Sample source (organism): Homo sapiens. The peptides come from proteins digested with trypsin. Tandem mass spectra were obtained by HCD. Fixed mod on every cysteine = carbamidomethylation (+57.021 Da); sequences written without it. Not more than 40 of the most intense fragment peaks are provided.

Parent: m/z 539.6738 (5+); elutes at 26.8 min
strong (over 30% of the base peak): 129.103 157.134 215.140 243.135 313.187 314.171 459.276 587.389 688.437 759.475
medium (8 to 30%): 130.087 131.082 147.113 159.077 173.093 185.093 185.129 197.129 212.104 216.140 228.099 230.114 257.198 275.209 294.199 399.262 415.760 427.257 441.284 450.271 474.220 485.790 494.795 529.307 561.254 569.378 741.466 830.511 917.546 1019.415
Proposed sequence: LEAIEDDSVKETDSSSASAATPSKKK
Assignment confidence: 90%
Mods: none
Theoretical neutral mass: 2693.3243 Da
Precursor mass error: +3.1 ppm
Share of listed intensity explained: 95%
Source protein: Ubiquitin carboxyl-terminal hydrolase 14 (USP14, P54578)
Protein positions: 215-240
Observed mass: 2693.333 Da
Order taken from the database: L1-E2, E5-S16, P22-K24
Marked peaks: 147.113 is y1; 275.209 is y2; 587.389 is y5; 294.199 is y5(2+); 688.437 is y6; 759.475 is y7; 830.511 is y8; 415.760 is y8(2+); 917.546 is y9; 459.276 is y9(2+); 494.795 is y10(2+); 243.135 is b2; 314.171 is b3; 427.257 is b4; 129.103 is y1-H2O; 130.087 is y1-NH3; 257.198 is y2-H2O; 569.378 is y5-H2O; 741.466 is y7-H2O; 450.271 is y9-H2O(2+); 485.790 is y10-H2O(2+); 529.307 is y11-H2O(2+); 215.140 is a2; 399.262 is a4; 131.082 is internal SA-CO; 157.134 is internal AI-CO; 159.077 is internal SA; 173.093 is internal AT; 185.093 is internal PS; 185.129 is internal AI; 212.104 is internal ASA-H2O; 230.114 is internal ASA; 313.187 is internal PSK; 441.284 is internal PSKK; 474.220 is internal KETD